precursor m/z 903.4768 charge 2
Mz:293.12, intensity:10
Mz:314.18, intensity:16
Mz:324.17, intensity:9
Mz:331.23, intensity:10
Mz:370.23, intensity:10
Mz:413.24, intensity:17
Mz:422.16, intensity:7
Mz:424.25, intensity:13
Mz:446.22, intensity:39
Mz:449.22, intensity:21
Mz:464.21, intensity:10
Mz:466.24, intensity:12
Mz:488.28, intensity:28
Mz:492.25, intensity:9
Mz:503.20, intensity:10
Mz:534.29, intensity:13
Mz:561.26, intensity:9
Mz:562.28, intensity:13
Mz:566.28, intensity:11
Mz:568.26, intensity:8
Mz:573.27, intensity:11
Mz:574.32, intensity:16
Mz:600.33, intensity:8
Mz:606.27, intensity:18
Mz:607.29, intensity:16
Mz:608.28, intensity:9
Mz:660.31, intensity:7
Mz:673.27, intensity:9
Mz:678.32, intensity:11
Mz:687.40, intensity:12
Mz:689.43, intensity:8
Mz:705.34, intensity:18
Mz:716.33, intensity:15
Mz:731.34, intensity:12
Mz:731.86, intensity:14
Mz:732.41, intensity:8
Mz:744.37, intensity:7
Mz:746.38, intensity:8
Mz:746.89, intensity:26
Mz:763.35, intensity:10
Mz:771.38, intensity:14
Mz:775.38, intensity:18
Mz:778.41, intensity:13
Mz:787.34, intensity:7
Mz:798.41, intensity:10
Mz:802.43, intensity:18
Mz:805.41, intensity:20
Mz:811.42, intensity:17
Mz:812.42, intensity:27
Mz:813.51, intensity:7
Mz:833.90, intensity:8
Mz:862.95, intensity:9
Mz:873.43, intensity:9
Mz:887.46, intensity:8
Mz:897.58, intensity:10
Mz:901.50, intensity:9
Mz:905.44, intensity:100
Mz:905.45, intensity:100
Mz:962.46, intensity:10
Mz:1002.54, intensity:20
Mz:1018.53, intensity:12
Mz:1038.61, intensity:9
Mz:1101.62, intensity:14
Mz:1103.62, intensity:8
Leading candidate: AIEYEVVTVDLKPDSK
Confidence in the match: high, 99%
Other possibilities: none
Modified residues: none
Molecular formula: C81H132N18O28
Monoisotopic mass: 1804.9458 Da
Mass error: -3.8 ppm
Intensity explained: 35%
Residues the ladder does not order: A1-I2, Y4-E5, P13-K16
Labelled peaks:
Mz:293.12, intensity:10, id:n/a
Mz:314.18, intensity:16, id:b3
Mz:324.17, intensity:9, id:n/a
Mz:331.23, intensity:10, id:n/a
Mz:370.23, intensity:10, id:n/a
Mz:413.24, intensity:17, id:n/a
Mz:422.16, intensity:7, id:internal EYE
Mz:424.25, intensity:13, id:n/a
Mz:446.22, intensity:39, id:y4
Mz:449.22, intensity:21, id:n/a
Mz:464.21, intensity:10, id:n/a
Mz:466.24, intensity:12, id:n/a
Mz:488.28, intensity:28, id:n/a
Mz:492.25, intensity:9, id:n/a
Mz:503.20, intensity:10, id:n/a
Mz:534.29, intensity:13, id:n/a
Mz:561.26, intensity:9, id:n/a
Mz:562.28, intensity:13, id:n/a
Mz:566.28, intensity:11, id:n/a
Mz:568.26, intensity:8, id:n/a
Mz:573.27, intensity:11, id:n/a
Mz:574.32, intensity:16, id:y5
Mz:600.33, intensity:8, id:n/a
Mz:606.27, intensity:18, id:b5
Mz:607.29, intensity:16, id:n/a
Mz:608.28, intensity:9, id:n/a
Mz:660.31, intensity:7, id:n/a
Mz:673.27, intensity:9, id:n/a
Mz:678.32, intensity:11, id:n/a
Mz:687.40, intensity:12, id:y6
Mz:689.43, intensity:8, id:n/a
Mz:705.34, intensity:18, id:b6
Mz:716.33, intensity:15, id:n/a
Mz:731.34, intensity:12, id:n/a
Mz:731.86, intensity:14, id:n/a
Mz:732.41, intensity:8, id:n/a
Mz:744.37, intensity:7, id:n/a
Mz:746.38, intensity:8, id:n/a
Mz:746.89, intensity:26, id:y13++
Mz:763.35, intensity:10, id:n/a
Mz:771.38, intensity:14, id:n/a
Mz:775.38, intensity:18, id:n/a
Mz:778.41, intensity:13, id:b14-NH3++
Mz:787.34, intensity:7, id:n/a
Mz:798.41, intensity:10, id:n/a
Mz:802.43, intensity:18, id:y7
Mz:805.41, intensity:20, id:n/a
Mz:811.42, intensity:17, id:y14++
Mz:812.42, intensity:27, id:n/a
Mz:813.51, intensity:7, id:n/a
Mz:833.90, intensity:8, id:n/a
Mz:862.95, intensity:9, id:n/a
Mz:873.43, intensity:9, id:n/a
Mz:887.46, intensity:8, id:b8-H2O
Mz:897.58, intensity:10, id:n/a
Mz:901.50, intensity:9, id:y8
Mz:905.44, intensity:100, id:n/a
Mz:905.45, intensity:100, id:b8
Mz:962.46, intensity:10, id:n/a
Mz:1002.54, intensity:20, id:y9
Mz:1018.53, intensity:12, id:n/a
Mz:1038.61, intensity:9, id:n/a
Mz:1101.62, intensity:14, id:y10
Mz:1103.62, intensity:8, id:n/a

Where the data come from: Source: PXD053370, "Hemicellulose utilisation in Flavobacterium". Sample species: Flavobacterium sp. F52. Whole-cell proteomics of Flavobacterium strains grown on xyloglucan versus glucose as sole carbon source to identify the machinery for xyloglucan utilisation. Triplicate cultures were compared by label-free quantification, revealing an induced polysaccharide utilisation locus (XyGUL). The sample: strain: DSM2064 (UW101); material: whole cells; medium: minimal A medium with glucose. Protease for the digest: trypsin. Instrument = Orbitrap Fusion.